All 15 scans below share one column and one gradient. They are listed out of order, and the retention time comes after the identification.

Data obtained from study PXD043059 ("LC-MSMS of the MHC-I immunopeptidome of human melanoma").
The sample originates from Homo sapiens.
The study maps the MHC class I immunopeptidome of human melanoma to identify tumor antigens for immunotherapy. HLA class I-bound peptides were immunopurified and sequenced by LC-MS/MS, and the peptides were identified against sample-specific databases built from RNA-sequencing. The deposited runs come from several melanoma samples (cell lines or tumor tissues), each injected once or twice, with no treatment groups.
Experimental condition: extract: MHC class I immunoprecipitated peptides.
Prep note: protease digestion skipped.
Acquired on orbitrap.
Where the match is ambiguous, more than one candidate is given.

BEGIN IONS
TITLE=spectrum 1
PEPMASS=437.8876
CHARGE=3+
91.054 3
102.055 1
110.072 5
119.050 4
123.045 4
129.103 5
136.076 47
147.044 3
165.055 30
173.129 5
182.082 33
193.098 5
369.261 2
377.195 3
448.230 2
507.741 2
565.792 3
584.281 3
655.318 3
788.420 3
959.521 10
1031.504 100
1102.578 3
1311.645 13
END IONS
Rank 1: GYRAPSRQDVY (99%)
Peak annotations: b9 at 1031.504; Imm-Y at 136.076; y1 at 182.082; p at 1311.645; a2 at 193.098; b10^2 at 565.792; b3 at 377.195; int PSRQD at 584.281; b7 at 788.420; b9-NH3^2 at 507.741; b4 at 448.230
Eluted at 37.7 min

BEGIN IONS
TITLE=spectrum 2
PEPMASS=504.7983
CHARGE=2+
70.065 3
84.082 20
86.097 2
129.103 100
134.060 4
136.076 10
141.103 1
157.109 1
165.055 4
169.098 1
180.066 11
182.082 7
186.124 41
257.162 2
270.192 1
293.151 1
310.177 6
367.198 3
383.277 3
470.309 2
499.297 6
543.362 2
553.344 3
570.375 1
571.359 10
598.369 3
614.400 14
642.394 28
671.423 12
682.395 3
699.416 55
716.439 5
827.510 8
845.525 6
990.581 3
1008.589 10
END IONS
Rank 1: RILSTAGKY (99%)
Peak annotations: b7 at 699.416; b6 at 642.394; Imm-K-NH3 at 84.082; a6 at 614.400; a7 at 671.423; Imm-Y at 136.076; b5 at 571.359; p at 1008.589; b8 at 827.510; y1 at 182.082; y2 at 310.177; y3 at 367.198; b3 at 383.277; b5-H2O at 553.344; b7-NH3 at 682.395; Imm-L/I at 86.097; int AGK at 257.162; b4 at 470.309; a5 at 543.362; y2-NH3 at 293.151; b2 at 270.192
Eluted at 36.5 min

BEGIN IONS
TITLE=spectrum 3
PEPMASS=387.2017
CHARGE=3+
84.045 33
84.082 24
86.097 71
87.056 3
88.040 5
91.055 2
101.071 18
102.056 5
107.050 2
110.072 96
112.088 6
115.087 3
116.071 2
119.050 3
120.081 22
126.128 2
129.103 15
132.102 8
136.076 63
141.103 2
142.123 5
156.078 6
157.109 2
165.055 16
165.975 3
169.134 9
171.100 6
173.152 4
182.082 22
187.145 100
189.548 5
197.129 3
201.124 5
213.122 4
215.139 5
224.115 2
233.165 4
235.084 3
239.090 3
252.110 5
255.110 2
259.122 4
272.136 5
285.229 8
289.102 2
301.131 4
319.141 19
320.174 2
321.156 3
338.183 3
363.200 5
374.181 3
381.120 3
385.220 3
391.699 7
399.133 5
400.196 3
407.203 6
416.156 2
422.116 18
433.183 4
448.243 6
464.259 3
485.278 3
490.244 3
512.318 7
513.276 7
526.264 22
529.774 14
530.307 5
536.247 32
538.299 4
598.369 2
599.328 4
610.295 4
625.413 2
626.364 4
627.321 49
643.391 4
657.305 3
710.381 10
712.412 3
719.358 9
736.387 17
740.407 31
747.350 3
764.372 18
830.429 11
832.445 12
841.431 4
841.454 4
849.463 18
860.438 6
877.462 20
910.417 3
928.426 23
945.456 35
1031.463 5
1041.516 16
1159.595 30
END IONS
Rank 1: TLDRQLNHY (99%)
Peak annotations: a2 at 187.145; Imm-H at 110.072; Imm-L/I at 86.097; Imm-Y at 136.076; y7 at 945.456; Imm-Q-NH3 at 84.045; p at 1159.595; y7-NH3 at 928.426; y1 at 182.082; y2 at 319.141; Imm-Q at 101.071; y8-NH3 at 1041.516; y8^2 at 529.774; y6 at 830.429; b6-NH3 at 710.381; int LDRQ at 513.276; Imm-R-NH3 at 112.088; y6-NH3^2 at 407.203; Imm-D at 88.040; b2 at 215.139; int DR at 272.136; int NH at 252.110; b7 at 841.454; y3 at 433.183; y2-H2O at 301.131; int DRQ at 400.196; int LDR at 385.220; Imm-N at 87.056; y5-NH3 at 657.305; b2-H2O at 197.129; y3-NH3 at 416.156; int NH-CO at 224.115
Eluted at 38.7 min

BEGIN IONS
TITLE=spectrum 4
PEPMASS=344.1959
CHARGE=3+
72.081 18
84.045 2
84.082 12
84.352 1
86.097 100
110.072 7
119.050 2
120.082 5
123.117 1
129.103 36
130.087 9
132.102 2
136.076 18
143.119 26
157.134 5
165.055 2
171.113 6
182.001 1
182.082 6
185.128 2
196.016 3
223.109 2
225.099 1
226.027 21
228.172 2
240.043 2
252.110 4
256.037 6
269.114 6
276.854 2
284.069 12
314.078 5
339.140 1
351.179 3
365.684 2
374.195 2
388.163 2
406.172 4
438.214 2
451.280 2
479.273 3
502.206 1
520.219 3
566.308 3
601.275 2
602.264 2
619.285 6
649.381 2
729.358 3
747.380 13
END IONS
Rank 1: IAVKVNHSY (99%)
Peak annotations: Imm-L/I at 86.097; int AV-CO at 143.119; Imm-V at 72.081; Imm-Y at 136.076; y6 at 747.380; Imm-K-NH3 at 84.082; Imm-H at 110.072; y2 at 269.114; y5 at 619.285; int AV at 171.113; y1 at 182.082; a2 at 157.134; y3 at 406.172; int NH at 252.110; int KVNH at 479.273; y4 at 520.219; int VNH at 351.179; b2 at 185.128; y3-H2O at 388.163; int VNHS at 438.214; y5-H2O at 601.275; y6^2 at 374.195; int VK at 228.172; y6-NH3^2 at 365.684; y4-H2O at 502.206; int HS at 225.099; int NHS at 339.140
Eluted at 39.1 min

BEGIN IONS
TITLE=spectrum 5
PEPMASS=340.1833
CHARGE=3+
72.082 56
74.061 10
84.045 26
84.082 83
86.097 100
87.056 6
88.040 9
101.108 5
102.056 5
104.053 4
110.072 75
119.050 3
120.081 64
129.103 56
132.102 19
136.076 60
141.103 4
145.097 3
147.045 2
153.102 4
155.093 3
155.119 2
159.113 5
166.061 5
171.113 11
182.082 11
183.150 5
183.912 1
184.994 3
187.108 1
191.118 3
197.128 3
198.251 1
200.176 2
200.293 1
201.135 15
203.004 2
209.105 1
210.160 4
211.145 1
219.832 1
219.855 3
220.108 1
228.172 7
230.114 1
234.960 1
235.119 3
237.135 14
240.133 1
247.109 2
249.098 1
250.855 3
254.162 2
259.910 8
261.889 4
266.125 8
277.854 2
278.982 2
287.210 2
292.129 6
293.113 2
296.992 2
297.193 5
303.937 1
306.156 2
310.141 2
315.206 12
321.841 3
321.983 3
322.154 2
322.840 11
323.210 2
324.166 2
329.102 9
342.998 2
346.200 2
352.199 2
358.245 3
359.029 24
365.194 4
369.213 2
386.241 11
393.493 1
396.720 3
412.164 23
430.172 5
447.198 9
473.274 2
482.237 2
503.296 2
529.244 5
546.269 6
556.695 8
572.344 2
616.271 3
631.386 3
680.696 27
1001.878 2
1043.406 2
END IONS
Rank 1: KVSASVHQY (99%)
Peak annotations: Imm-K-NH3 at 84.082; Imm-H at 110.072; Imm-Y at 136.076; Imm-V at 72.082; Imm-Q-NH3 at 84.045; b3 at 315.206; b4 at 386.241; y1 at 182.082; y3 at 447.198; b2 at 228.172; y4 at 546.269; y2-H2O at 292.129; y4-NH3 at 529.244; a1 at 101.108; y3-NH3 at 430.172; b3-H2O at 297.193; b2-H2O at 210.160; int VHQ at 365.194; y5-NH3 at 616.271; a4 at 358.245; int SVH at 324.166; int SVH-H2O at 306.156; b4-NH3 at 369.213; b6 at 572.344; b5 at 473.274; a3 at 287.210; y2-NH3 at 293.113; y2 at 310.141; b7-H2O^2 at 346.200; a2 at 200.176; b2-NH3 at 211.145
Eluted at 26.8 min

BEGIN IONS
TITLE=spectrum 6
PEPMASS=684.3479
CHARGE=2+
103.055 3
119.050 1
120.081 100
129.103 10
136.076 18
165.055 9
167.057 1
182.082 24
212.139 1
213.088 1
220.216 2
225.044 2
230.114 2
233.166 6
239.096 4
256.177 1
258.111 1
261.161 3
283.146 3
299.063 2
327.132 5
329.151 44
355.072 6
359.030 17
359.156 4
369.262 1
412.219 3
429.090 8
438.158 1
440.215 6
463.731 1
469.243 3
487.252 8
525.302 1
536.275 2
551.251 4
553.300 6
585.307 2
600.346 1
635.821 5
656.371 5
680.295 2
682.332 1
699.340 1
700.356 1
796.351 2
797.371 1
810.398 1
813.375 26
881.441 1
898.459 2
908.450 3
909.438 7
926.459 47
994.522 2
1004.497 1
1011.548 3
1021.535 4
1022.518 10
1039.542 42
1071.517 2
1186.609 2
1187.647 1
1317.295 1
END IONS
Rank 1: KTQEPDNLLFY (99%)
Peak annotations: Imm-F at 120.081; b8 at 926.459; y2 at 329.151; b9 at 1039.542; b7 at 813.375; y1 at 182.082; Imm-Y at 136.076; b9-NH3 at 1022.518; b4 at 487.252; b8-NH3 at 909.438; int PDNL at 440.215; int LF-CO at 233.166; int PDNLL at 553.300; int PDN at 327.132; b9-H2O at 1021.535; int TQE at 359.156; int LF at 261.161; b4-H2O at 469.243; a9 at 1011.548; b8-H2O at 908.450; a8 at 898.459; int TQ at 230.114; b7-NH3 at 796.351; b10 at 1186.609; b8^2 at 463.731; y7 at 881.441; int QE at 258.111; int PD at 213.088; b2-H2O at 212.139
Eluted at 81.3 min

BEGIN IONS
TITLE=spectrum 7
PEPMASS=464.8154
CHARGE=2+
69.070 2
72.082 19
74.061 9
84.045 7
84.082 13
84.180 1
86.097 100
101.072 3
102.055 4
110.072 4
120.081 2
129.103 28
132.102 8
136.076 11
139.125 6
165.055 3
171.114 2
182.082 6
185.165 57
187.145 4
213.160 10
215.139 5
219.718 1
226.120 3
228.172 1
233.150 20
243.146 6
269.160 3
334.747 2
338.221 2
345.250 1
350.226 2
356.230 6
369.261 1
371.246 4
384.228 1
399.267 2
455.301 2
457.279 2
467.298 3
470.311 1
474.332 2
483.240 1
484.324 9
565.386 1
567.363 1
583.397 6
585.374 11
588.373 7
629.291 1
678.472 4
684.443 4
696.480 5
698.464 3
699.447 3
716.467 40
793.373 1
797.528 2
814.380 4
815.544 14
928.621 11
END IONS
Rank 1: LVKNKITL (99%)
Peak annotations: Imm-L/I at 86.097; a2 at 185.165; y6 at 716.467; y2 at 233.150; Imm-V at 72.082; y7 at 815.544; Imm-K-NH3 at 84.082; p at 928.621; b2 at 213.160; Imm-T at 74.061; int KNKI at 484.324; y1 at 132.102; y5 at 588.373; int NKI at 356.230; b5 at 583.397; int KN at 243.146; y2-H2O at 215.139; b6 at 696.480; b6-H2O at 678.472; y6-H2O at 698.464; y6-NH3 at 699.447; b4 at 455.301; int NKIT at 457.279; y6-NH3^2 at 350.226; b7 at 797.528; y4 at 474.332; b7^2 at 399.267; int VK at 228.172; b5-H2O at 565.386; int VKNK at 470.311
Eluted at 45.7 min

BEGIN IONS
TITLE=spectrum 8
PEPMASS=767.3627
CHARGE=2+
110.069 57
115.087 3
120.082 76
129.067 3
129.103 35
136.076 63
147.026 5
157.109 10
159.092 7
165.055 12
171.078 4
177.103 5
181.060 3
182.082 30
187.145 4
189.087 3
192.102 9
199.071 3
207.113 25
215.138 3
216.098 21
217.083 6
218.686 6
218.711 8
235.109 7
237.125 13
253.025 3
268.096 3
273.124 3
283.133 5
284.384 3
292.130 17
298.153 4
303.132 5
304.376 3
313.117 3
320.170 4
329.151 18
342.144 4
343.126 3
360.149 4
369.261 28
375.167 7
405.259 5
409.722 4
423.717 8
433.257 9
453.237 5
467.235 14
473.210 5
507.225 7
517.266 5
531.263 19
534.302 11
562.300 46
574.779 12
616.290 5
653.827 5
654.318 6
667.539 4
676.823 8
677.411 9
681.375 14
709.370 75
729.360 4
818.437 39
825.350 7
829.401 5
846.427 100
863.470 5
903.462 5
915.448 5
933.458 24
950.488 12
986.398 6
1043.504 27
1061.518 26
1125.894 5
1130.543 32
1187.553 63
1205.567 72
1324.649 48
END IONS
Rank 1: RYIEFHSQSGFY (99%)
Peak annotations: b6 at 846.427; Imm-F at 120.082; b5 at 709.370; b10 at 1205.567; b10-H2O at 1187.553; Imm-Y at 136.076; Imm-H at 110.069; b4 at 562.300; a6 at 818.437; b9-H2O at 1130.543; y1 at 182.082; b8-H2O at 1043.504; b8 at 1061.518; b7 at 933.458; int SQ at 216.098; b8^2 at 531.263; y2 at 329.151; int SGF at 292.130; a5 at 681.375; b7^2 at 467.235; b9^2 at 574.779; a4 at 534.302; b3 at 433.257; b6^2 at 423.717; b11^2 at 676.823; y7 at 825.350; b6-NH3 at 829.401; y4 at 473.210; a3 at 405.259; int SQS at 303.132; b7-H2O at 915.448; b2 at 320.170; int SQSG at 360.149
Eluted at 63.0 min

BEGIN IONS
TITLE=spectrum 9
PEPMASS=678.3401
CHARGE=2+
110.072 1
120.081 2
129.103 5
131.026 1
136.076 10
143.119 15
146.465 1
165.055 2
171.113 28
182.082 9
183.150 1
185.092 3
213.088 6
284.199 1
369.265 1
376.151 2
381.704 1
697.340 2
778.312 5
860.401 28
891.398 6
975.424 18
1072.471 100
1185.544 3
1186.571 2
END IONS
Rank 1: AVIPDYMRDLY (99%)
Peak annotations: y8 at 1072.471; y6 at 860.401; b2 at 171.113; y7 at 975.424; a2 at 143.119; Imm-Y at 136.076; y1 at 182.082; int PD at 213.088; y9 at 1185.544; int PD-CO at 185.092; y5 at 697.340; int PDY at 376.151; b3 at 284.199
Eluted at 89.8 min

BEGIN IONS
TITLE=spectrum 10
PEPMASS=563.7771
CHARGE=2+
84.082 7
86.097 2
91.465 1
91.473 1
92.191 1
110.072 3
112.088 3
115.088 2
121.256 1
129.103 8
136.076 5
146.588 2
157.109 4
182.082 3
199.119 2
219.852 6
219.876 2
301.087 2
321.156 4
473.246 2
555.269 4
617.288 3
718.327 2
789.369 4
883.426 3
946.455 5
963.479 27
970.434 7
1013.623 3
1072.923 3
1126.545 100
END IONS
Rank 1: RSAGMNTARY (99%)
Peak annotations: p at 1126.545; y9 at 970.434; Imm-Y at 136.076; p-NH3^2 at 555.269; y2-NH3 at 321.156; b8 at 789.369; y8 at 883.426; y1 at 182.082; b6 at 617.288; Imm-R-NH3 at 112.088; b7 at 718.327; b9^2 at 473.246
Eluted at 26.1 min

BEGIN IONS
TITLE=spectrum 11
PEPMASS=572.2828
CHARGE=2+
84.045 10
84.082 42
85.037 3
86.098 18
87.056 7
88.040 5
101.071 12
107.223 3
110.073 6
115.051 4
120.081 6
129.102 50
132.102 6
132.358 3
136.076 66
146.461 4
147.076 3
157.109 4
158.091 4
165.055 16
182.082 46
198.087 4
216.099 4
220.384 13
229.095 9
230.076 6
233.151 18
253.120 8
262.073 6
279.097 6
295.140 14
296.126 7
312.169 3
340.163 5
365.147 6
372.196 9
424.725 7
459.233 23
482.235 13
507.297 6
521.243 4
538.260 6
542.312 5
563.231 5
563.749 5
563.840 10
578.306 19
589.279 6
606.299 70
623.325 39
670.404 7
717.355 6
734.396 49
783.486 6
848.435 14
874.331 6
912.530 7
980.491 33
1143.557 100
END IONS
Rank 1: RSQSFKGGNY (99%)
Peak annotations: p at 1143.557; b5 at 606.299; Imm-Y at 136.076; b6 at 734.396; y1 at 182.082; Imm-K-NH3 at 84.082; b4 at 459.233; a5 at 578.306; b8 at 848.435; b5-NH3^2 at 295.140; Imm-Q at 101.071; Imm-Q-NH3 at 84.045; b3 at 372.196; int GGN at 229.095; Imm-N at 87.056; y2 at 296.126; b8^2 at 424.725; b6-NH3 at 717.355; b5-NH3 at 589.279; y5 at 538.260; y2-NH3 at 279.097; Imm-F at 120.081; y5-NH3 at 521.243
Eluted at 25.4 min

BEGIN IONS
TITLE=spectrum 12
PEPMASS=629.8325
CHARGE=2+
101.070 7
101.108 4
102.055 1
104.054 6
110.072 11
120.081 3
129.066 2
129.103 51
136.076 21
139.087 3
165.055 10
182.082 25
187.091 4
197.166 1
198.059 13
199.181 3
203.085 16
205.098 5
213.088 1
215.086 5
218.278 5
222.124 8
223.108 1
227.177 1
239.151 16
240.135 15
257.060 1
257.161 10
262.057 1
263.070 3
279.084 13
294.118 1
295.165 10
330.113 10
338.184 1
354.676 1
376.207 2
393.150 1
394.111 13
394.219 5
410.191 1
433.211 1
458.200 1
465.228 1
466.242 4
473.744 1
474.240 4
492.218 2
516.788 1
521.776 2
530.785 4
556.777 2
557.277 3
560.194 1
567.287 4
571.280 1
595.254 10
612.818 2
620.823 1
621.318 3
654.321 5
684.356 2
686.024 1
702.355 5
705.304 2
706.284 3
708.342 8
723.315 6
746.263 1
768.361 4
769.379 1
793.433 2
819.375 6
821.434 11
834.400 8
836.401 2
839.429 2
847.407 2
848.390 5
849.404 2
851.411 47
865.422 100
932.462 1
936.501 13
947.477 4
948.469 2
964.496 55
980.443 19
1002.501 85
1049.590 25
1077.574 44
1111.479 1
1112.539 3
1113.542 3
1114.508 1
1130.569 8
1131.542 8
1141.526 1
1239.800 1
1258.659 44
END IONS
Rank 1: KQHGREDLLY (99%)
Peak annotations: y8 at 1002.501; b8 at 964.496; b7 at 851.411; b9 at 1077.574; p at 1258.659; a9 at 1049.590; y1 at 182.082; Imm-Y at 136.076; b2-H2O at 239.151; b2-NH3 at 240.135; a8 at 936.501; Imm-H at 110.072; y2 at 295.165; b2 at 257.161; y9 at 1130.569; Imm-Q at 101.070; b3 at 394.219; b8-NH3^2 at 474.240; b9-NH3^2 at 530.785; b8-NH3 at 947.477; a1 at 101.108; y9-NH3 at 1113.542; p-NH3^2 at 621.318; y9-H2O at 1112.539; int LL-CO at 199.181; b3-H2O at 376.207; y9-H2O^2 at 556.777; p-H2O^2 at 620.823; int LL at 227.177; b8-H2O^2 at 473.744; Imm-E at 102.055; int GRED at 458.200
Eluted at 37.4 min

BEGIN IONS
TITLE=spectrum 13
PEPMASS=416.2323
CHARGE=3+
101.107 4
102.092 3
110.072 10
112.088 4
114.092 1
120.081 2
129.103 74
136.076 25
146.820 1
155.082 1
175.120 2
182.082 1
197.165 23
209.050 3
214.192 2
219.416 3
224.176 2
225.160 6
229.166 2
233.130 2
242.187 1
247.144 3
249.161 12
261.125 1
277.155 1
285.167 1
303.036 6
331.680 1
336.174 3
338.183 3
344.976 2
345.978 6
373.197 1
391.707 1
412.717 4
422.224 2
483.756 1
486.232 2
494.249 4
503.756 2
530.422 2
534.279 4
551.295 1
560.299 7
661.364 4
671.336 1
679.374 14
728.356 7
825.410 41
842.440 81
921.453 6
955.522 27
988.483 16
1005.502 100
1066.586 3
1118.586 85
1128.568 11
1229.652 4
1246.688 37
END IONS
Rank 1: KIYPGHGRRY (99%)
Peak annotations: y8 at 1005.502; y9 at 1118.586; y7 at 842.440; y7-NH3 at 825.410; p at 1246.688; Imm-Y at 136.076; y8-NH3 at 988.483; int IY-CO at 249.161; Imm-H at 110.072; y6-NH3 at 728.356; b2-NH3 at 225.160; int PGHGRR at 661.364; y4-NH3 at 534.279; a1 at 101.107; Imm-R-NH3 at 112.088; y2 at 338.183; y5-NH3^2 at 336.174; b2-H2O at 224.176; int YP-CO at 233.130; a2 at 214.192; y1 at 182.082; b2 at 242.187; int PG at 155.082; int IY at 277.155; y5-NH3 at 671.336; y6^2 at 373.197; int YP at 261.125
Eluted at 19.6 min

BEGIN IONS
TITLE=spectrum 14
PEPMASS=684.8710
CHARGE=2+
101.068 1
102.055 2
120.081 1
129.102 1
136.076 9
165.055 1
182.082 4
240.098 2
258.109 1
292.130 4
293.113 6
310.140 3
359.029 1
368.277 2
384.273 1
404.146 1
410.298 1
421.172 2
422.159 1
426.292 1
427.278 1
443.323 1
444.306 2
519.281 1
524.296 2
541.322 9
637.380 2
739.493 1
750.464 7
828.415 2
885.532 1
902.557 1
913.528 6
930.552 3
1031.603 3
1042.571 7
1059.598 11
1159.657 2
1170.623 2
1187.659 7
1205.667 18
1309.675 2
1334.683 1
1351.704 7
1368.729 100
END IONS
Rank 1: RIRDLLYEQY (99%)
Peak annotations: p at 1368.729; b8 at 1059.598; b4 at 541.322; Imm-Y at 136.076; b6-NH3 at 750.464; b9 at 1187.659; b8-NH3 at 1042.571; y2-NH3 at 293.113; b7-NH3 at 913.528; y1 at 182.082; y2-H2O at 292.130; y2 at 310.140; b7 at 930.552; a8 at 1031.603; a9 at 1159.657; y3-H2O at 421.172; b9-NH3 at 1170.623; b5-NH3 at 637.380; y6 at 828.415; b4-NH3 at 524.296; Imm-E at 102.055; int LLYE at 519.281; b3 at 426.292; a7 at 902.557; y3-NH3 at 422.159
Eluted at 64.2 min

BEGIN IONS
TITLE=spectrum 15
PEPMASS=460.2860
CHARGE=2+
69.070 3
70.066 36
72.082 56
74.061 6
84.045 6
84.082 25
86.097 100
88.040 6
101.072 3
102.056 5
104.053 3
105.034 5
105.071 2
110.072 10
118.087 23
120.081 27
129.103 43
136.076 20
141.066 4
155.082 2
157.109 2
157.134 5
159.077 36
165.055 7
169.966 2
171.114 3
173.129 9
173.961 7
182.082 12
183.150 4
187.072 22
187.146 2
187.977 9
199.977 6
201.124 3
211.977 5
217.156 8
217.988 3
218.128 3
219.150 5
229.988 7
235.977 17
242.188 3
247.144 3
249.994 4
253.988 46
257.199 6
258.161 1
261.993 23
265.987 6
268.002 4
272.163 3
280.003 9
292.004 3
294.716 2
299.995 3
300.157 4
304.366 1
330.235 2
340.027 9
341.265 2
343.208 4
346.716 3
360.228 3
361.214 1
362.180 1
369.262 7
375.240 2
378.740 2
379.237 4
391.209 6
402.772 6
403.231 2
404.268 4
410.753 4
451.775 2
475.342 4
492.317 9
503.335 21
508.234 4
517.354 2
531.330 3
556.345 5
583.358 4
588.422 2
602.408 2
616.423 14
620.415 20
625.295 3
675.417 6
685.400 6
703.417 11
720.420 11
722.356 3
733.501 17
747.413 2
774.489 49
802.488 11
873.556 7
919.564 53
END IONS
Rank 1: DAIKKFVV (99%)
Peak annotations: Imm-L/I at 86.097; Imm-V at 72.082; p at 919.564; a7 at 774.489; a2 at 159.077; Imm-F at 120.081; Imm-K-NH3 at 84.082; y1 at 118.087; b2 at 187.072; int KKFV at 503.335; y5 at 620.415; y6 at 733.501; b6 at 703.417; b7 at 802.488; y4 at 492.317; y2 at 217.156; a1 at 88.040; a6 at 675.417; y7^2 at 402.772; b6-H2O at 685.400; b5 at 556.345; int KKF at 404.268; b6-H2O^2 at 343.208; b3 at 300.157; a3 at 272.163; int KFV at 375.240; p-NH3^2 at 451.775; int IKKF at 517.354
Eluted at 57.3 min